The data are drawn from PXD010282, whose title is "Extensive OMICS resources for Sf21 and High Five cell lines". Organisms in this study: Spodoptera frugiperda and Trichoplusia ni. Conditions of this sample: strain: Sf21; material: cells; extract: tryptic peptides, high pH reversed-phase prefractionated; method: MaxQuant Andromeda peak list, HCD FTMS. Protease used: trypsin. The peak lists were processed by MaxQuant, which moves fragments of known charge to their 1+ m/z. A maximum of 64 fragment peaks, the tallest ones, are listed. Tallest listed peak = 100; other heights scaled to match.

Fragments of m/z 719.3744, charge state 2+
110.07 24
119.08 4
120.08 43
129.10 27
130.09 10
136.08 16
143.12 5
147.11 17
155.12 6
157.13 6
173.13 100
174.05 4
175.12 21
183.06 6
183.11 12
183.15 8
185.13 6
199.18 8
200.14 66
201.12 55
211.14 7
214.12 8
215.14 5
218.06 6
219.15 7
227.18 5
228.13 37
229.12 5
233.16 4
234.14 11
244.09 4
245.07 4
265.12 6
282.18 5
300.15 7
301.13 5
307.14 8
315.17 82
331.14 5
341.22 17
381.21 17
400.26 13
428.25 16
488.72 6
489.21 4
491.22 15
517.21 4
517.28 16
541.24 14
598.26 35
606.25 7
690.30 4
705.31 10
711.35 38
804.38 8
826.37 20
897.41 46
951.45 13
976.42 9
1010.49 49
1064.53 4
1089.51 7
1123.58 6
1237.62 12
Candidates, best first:
1. TVNIIADIGC(cam)FSK (prob. 0.99)
Calculated monoisotopic mass: 1436.7334 Da; Mass error: +0.6 ppm; Cleavages seen: 11 of 12; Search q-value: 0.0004; Observed mass: 1436.734 Da; Residues whose order the peaks leave open: T1-V2
Assignments:
- 120.08: Imm-F
- 129.10: y(1)-H2O
- 130.09: y(1)-NH3
- 147.11: y(1)
- 157.13: int(IA-CO)
- 173.13: a(2)
- 183.11: b(2)-H2O
- 185.13: int(IA)
- 199.18: int(II-CO)
- 200.14: int(NI-CO)
- 201.12: b(2)
- 214.12: int(VN)
- 218.06: int(GC(cam))
- 227.18: int(II)
- 228.13: int(NI)
- 229.12: int(DI)
- 234.14: y(2)
- 300.15: int(IAD)
- 315.17: b(3)
- 331.14: int(IGC(cam))
- 341.22: int(NII)
- 381.21: y(3)
- 400.26: a(4)
- 428.25: b(4)
- 541.24: y(4)
- 598.26: y(5)
- 711.35: y(6)
- 826.37: y(7)
- 897.41: y(8)
- 1010.49: y(9)
- 1123.58: y(10)
- 1237.62: y(11)